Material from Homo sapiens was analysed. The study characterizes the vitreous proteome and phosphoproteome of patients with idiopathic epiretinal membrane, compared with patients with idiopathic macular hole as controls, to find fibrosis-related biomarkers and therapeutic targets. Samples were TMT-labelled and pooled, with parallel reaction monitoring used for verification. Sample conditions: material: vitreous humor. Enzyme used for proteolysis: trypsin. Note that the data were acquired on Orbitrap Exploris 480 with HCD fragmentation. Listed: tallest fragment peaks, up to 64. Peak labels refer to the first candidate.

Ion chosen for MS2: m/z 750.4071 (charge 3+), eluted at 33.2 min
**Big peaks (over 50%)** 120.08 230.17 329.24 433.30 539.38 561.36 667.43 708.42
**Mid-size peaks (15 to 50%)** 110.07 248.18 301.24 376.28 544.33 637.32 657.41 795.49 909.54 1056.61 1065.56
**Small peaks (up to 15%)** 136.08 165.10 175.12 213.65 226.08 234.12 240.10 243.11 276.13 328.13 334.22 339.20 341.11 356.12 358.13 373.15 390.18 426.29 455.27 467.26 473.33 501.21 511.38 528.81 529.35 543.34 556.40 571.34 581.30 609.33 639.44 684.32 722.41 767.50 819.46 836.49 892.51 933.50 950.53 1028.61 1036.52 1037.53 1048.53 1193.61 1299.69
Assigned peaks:
376.28,y1 +K(+229.16)
433.30,y2 +G
561.36,y3 +Q
708.42,y4 +F
836.49,y5 +Q
950.53,y6 +N
1065.56,y7 +D
1193.61,y8 +Q
329.24,b1 +(+229.16)-V
426.29,b2 +P
539.38,b3 +L
667.43,b4 +Q
795.49,b5 +Q
909.54,b6 +N
1056.61,b7 +F
1299.69,b9 +QD
544.33,y3-NH3
819.46,y5-NH3
933.50,y6-NH3
1048.53,y7-NH3
892.51,b6-NH3
301.24,a1
511.38,a3
639.44,a4
767.50,a5
1028.61,a7
243.11,int(QN)
276.13,int(FQ)
339.20,int(PLQ)
358.13,int(QDN)
390.18,int(QNF)
467.26,int(PLQQ)
581.30,int(PLQQN)
120.08,F immonium
230.17,intact tag
Top candidate: (+229.16)-VPLQQNFQDNQFQGK(+229.16)
Chance of being right: 99%
Formula: C95[13C]8H159N25[15N]2O29
Calculated mass: 2248.2006 Da
Precursor error: -0.5 ppm
Matched intensity: 79%
Protein match: Neutrophil gelatinase-associated lipocalin (LCN2, P80188)
Organism: Homo sapiens
Observed mass: 2248.199 Da
Stretches of unproven order: none